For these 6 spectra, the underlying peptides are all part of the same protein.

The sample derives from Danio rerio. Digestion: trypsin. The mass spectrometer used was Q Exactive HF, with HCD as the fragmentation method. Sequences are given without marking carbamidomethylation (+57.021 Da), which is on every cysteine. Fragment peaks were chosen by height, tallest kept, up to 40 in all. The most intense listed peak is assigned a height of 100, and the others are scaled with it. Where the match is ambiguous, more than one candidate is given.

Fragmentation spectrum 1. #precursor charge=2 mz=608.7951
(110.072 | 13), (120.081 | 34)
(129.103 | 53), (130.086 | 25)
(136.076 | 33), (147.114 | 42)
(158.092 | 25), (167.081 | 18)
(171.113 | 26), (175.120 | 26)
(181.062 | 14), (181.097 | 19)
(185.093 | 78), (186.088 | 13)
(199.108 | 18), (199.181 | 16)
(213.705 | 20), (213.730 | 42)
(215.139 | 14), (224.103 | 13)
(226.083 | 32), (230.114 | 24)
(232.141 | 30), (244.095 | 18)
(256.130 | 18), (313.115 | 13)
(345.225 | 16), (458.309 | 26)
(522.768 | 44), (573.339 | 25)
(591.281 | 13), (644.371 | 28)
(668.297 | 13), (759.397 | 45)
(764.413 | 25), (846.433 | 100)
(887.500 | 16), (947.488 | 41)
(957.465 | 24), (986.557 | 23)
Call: DGPTSDADLIGR - 99%
Peak identities:
mz,ion
158.092,y1-17
175.120,y1
232.141,y2
256.130,int. GPT
345.225,y3
458.309,y4
522.768,y10^2
573.339,y5
644.371,y6
759.397,y7
846.433,y8
947.488,y9

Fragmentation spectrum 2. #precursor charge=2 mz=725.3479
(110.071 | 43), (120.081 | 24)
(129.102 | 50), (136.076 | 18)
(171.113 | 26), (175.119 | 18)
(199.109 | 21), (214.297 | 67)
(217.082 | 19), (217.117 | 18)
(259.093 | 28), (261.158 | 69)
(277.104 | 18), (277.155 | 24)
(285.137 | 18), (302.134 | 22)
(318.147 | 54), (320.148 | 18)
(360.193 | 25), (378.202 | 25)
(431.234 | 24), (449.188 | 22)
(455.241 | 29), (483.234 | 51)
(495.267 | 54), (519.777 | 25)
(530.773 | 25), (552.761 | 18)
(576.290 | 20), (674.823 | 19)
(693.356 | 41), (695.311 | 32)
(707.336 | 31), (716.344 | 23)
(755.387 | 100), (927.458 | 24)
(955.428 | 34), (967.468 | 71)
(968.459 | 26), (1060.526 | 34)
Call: TPFHPDPYPHNK - 99%
Peak identities:
mz,ion
110.071,immonium H
120.081,immonium F
129.102,y1-18
136.076,immonium Y
171.113,a2
199.109,b2
261.158,y2
285.137,int. FH
378.202,y6^2
455.241,a4
483.234,b4
495.267,y4
552.761,y9^2
674.823,y11^2
695.311,b6
716.344,precursor-18^2
755.387,y6
955.428,b8
967.468,y8

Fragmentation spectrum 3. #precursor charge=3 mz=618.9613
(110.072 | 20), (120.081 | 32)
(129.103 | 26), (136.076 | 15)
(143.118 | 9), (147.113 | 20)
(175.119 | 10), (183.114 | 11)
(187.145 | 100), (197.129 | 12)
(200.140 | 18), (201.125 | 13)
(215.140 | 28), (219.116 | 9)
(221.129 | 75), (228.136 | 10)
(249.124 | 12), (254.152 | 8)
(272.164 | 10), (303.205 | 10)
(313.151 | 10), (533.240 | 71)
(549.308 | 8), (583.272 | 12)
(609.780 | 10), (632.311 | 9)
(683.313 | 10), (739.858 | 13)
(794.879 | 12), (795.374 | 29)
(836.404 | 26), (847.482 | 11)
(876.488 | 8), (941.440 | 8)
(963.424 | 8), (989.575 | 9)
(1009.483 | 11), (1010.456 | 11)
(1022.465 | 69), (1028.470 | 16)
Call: TFQIEAHSTCVYDGVK - 99%
Peak identities:
mz,ion
110.072,immonium H
120.081,immonium F
129.103,y1-18
136.076,immonium Y
147.113,y1
221.129,a2
249.124,b2
303.205,y3
583.272,y10^2
609.780,y11-18^2
683.313,y12^2
739.858,y13^2
794.879,y14-18^2
795.374,y14-17^2
941.440,y8
1010.456,y9-18
1028.470,y9

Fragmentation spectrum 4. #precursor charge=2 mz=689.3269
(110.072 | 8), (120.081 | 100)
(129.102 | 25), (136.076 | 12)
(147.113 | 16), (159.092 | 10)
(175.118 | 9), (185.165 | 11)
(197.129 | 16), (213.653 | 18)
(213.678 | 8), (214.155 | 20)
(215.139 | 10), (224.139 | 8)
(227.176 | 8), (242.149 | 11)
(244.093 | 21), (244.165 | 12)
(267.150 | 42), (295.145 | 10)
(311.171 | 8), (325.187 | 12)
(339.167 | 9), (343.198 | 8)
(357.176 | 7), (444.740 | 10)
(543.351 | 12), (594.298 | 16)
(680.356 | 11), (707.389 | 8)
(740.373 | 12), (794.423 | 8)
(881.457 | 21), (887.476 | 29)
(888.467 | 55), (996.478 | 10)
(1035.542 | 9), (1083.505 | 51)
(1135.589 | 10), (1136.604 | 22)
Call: FFSDSSISGAGFR - 99%
Peak identities:
mz,ion
120.081,immonium F
175.118,y1
267.150,a2
295.145,b2
594.298,y6
707.389,y7
794.423,y8
881.457,y9
996.478,y10
1083.505,y11

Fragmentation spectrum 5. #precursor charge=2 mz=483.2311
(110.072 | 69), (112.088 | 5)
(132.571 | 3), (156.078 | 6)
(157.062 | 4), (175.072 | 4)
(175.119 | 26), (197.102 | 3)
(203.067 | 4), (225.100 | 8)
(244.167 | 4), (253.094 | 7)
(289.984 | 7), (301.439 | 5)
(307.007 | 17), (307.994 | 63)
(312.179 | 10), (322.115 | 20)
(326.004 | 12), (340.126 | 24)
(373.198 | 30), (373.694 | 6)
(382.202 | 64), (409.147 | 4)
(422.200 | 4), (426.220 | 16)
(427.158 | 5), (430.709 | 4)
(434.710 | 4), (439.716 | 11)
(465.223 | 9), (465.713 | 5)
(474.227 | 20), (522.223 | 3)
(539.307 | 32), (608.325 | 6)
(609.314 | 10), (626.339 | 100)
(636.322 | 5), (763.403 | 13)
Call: SDHSLNHR - 99%
Peak identities:
mz,ion
110.072,immonium H
112.088,immonium R-17
175.072,a2
175.119,y1
197.102,int. HS-28
203.067,b2
225.100,int. HS
253.094,int. DH
312.179,y2
322.115,b3-18
340.126,b3
373.198,y6-18^2
382.202,y6^2
409.147,b4-18
426.220,y3
427.158,b4
430.709,y7-18^2
439.716,y7^2
474.227,precursor-18^2
539.307,y4
608.325,y5-18
609.314,y5-17
626.339,y5
763.403,y6

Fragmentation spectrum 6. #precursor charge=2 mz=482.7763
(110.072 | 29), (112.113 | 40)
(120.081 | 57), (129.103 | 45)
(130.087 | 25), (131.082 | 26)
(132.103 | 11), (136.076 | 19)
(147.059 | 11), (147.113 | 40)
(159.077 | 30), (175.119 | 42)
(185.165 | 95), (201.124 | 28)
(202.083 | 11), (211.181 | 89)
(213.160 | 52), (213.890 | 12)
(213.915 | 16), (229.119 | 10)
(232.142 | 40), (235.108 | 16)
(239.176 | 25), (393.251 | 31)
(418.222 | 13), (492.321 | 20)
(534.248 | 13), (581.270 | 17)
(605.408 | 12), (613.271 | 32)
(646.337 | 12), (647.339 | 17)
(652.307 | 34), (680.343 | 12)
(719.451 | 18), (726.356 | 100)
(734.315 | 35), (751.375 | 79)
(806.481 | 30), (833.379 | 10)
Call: ASSNLVFVK - 99%
Peak identities:
mz,ion
120.081,immonium F
129.103,y1-18
130.087,y1-17
131.082,a2
147.113,y1
159.077,b2
393.251,y3
492.321,y4
605.408,y5
719.451,y6
806.481,y7

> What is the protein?
Cubilin (cubn, A0A8M9PME6).